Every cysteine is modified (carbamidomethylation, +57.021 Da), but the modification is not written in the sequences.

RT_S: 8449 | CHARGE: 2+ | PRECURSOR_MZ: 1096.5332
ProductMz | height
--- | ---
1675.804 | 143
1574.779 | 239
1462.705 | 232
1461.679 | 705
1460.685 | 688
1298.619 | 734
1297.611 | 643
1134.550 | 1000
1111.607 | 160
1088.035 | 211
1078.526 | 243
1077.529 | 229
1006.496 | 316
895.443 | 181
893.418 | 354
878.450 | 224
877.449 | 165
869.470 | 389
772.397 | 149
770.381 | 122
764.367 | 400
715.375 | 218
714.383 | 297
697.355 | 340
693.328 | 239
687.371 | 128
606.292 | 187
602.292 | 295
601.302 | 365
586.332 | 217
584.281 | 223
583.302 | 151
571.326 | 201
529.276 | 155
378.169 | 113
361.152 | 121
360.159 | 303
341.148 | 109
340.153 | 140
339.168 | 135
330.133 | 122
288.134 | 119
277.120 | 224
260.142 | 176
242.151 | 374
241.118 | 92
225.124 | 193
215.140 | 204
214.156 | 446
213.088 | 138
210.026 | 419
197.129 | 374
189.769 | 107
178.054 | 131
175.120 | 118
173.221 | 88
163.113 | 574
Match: QIFETIYYGALEASCDLAK
Estimated confidence: 0.99
Precursor error: +0.5 ppm
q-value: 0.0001
Neutral mass: 2191.052 Da
Residues the ladder does not order: Q1-I2, F3-I6, C15-K19
Annotated peaks: {"606.292": "y5", "693.328": "y6", "764.367": "y7", "893.418": "y8", "1006.496": "y9", "1077.529": "y10", "1134.550": "y11", "1297.611": "y12", "1460.685": "y13", "242.151": "b2", "225.124": "b2-NH3", "601.302": "b5-H2O", "602.292": "b5-NH3", "714.383": "b6-H2O", "715.375": "b6-NH3", "877.449": "b7-H2O", "878.450": "b7-NH3", "214.156": "a2", "1088.035": "p-NH3²⁺", "197.129": "internal-TI-H2O", "215.140": "internal-TI", "277.120": "internal-FE", "360.159": "internal-FET-H2O", "378.169": "internal-FET", "1078.526": "y10 13C", "1298.619": "y12 13C", "1461.679": "y13 13C"}

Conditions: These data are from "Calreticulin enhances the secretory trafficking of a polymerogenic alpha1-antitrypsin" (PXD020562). The sample comes from Homo sapiens. Recorded for this sample: strain: Huh7.5; material: hepatoma cells; treatment: transfected with eYFP-ATZ; extract: GFP-Trap pull-down of eYFP-ATZ. The protein sample was treated with trypsin for digestion. The experiment used HCD for fragmentation.